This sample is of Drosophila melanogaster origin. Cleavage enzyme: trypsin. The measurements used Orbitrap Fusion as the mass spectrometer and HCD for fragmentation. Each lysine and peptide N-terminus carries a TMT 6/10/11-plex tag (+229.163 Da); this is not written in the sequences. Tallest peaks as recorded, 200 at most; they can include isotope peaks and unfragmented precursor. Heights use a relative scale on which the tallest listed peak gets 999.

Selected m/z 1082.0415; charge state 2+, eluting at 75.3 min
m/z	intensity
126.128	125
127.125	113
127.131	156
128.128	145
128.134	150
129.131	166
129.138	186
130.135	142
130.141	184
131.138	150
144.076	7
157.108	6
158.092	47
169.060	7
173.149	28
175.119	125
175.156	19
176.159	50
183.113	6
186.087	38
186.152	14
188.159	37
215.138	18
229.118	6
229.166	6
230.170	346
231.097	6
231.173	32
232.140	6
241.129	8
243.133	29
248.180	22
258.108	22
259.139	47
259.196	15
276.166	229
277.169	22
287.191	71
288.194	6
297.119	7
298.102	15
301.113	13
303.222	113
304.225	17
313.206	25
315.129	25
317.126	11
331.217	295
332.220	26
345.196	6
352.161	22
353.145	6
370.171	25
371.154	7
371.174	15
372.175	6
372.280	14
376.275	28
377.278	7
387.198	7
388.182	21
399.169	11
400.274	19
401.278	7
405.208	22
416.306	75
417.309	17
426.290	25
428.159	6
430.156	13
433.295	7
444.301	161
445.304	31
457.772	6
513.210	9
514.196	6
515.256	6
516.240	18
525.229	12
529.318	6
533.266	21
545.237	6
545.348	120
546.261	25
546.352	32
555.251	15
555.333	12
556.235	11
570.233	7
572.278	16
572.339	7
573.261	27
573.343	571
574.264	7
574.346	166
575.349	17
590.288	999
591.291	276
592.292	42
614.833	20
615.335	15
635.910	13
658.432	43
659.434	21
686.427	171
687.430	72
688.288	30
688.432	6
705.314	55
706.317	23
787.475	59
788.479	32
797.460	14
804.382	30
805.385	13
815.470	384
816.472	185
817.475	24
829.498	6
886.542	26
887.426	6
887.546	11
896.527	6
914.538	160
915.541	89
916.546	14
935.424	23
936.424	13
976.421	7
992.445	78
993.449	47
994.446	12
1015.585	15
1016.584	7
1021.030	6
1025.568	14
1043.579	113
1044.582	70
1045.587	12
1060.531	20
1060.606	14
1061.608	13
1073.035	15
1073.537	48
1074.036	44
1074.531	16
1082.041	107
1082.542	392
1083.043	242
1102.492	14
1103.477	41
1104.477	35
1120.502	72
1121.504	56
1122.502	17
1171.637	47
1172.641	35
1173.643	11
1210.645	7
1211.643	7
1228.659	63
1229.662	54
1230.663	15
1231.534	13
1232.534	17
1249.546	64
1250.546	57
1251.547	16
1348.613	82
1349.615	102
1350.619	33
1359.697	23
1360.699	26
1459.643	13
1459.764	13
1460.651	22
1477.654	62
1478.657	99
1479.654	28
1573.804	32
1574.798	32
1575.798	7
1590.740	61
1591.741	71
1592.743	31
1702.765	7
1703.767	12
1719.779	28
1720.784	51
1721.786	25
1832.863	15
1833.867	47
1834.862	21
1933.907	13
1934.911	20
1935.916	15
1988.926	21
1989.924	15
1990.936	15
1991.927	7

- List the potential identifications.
  - TLEIEVEQGMVDGQETR | 0.99

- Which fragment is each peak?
  126.128	reporter
127.125	reporter
127.131	reporter
128.128	reporter
128.134	reporter
129.131	reporter
129.138	reporter
130.135	reporter
130.141	reporter
131.138	reporter
157.108	y1-H2O
158.092	y1-NH3
175.119	y1
186.087	QG internal
215.138	LE-CO internal
229.118	EV internal
230.170	tag ion
231.097	ET internal
231.173	tag ion iso1
243.133	LE internal
258.108	EQ internal
259.139	y2-NH3
276.166	y2
277.169	y2 iso1
297.119	EQG-H2O internal
301.113	DGQ internal
303.222	a1
304.225	a1 iso1
315.129	EQG internal
317.126	QGM internal
331.217	b1
332.220	b1 iso1
372.175	EIE internal
387.198	y3-H2O
388.182	y3-NH3
405.208	y3
416.306	a2
417.309	a2 iso1
426.290	b2-H2O
430.156	DGQE internal
444.301	b2
445.304	b2 iso1
515.256	y4-H2O
516.240	y4-NH3
533.266	y4
545.348	a3
546.352	a3 iso1
555.333	b3-H2O
572.278	y5-H2O
573.261	y5-NH3
573.343	b3
574.264	y5-NH3 iso1
574.346	b3 iso1
575.349	b3 iso2
590.288	y5
591.291	y5 iso1
592.292	y5 iso2
658.432	a4
659.434	a4 iso1
686.427	b4
687.430	b4 iso1
688.288	y6-NH3
688.432	b4 iso2
705.314	y6
706.317	y6 iso1
787.475	a5
788.479	a5 iso1
797.460	b5-H2O
804.382	y7
805.385	y7 iso1
815.470	b5
816.472	b5 iso1
817.475	b5 iso2
886.542	a6
887.546	a6 iso1
896.527	b6-H2O
914.538	b6
915.541	b6 iso1
916.546	b6 iso2
935.424	y8
936.424	y8 iso1
992.445	y9
993.449	y9 iso1
994.446	y9 iso2
1015.585	a7
1016.584	a7 iso1
1025.568	b7-H2O
1043.579	b7
1044.582	b7 iso1
1045.587	b7 iso2
1073.035	precursor-H2O++
1073.537	precursor-NH3++
1074.036	precursor-NH3++ iso1
1074.531	precursor-NH3++ iso2
1082.041	precursor++
1102.492	y10-H2O
1103.477	y10-NH3
1104.477	y10-NH3 iso1
1120.502	y10
1121.504	y10 iso1
1122.502	y10 iso2
1171.637	b8
1172.641	b8 iso1
1173.643	b8 iso2
1210.645	b9-H2O
1211.643	b9-H2O iso1
1228.659	b9
1229.662	b9 iso1
1230.663	b9 iso2
1231.534	y11-H2O
1232.534	y11-H2O iso1
1249.546	y11
1250.546	y11 iso1
1251.547	y11 iso2
1348.613	y12
1349.615	y12 iso1
1350.619	y12 iso2
1359.697	b10
1360.699	b10 iso1
1459.643	y13-H2O
1460.651	y13-H2O iso1
1477.654	y13
1478.657	y13 iso1
1479.654	y13 iso2
1573.804	b12
1574.798	b12 iso1
1575.798	b12 iso2
1590.740	y14
1591.741	y14 iso1
1592.743	y14 iso2
1702.765	y15-NH3
1703.767	y15-NH3 iso1
1719.779	y15
1720.784	y15 iso1
1721.786	y15 iso2
1832.863	y16

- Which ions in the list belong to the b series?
  b1, b2, b3, b4, b5, b6, b7, b8, b9, b10 and b12.

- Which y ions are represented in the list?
  y1, y2, y3, y4, y5, y6, y7, y8, y9, y10, y11, y12, y13, y14, y15 and y16.

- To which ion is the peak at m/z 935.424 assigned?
  m/z 935.424 is labelled y8, which refers to the last 8 residues (MVDGQETR), charge 1+.

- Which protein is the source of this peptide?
  DnaJ homolog shv (shv, Q9VPQ2), residues 206 to 222.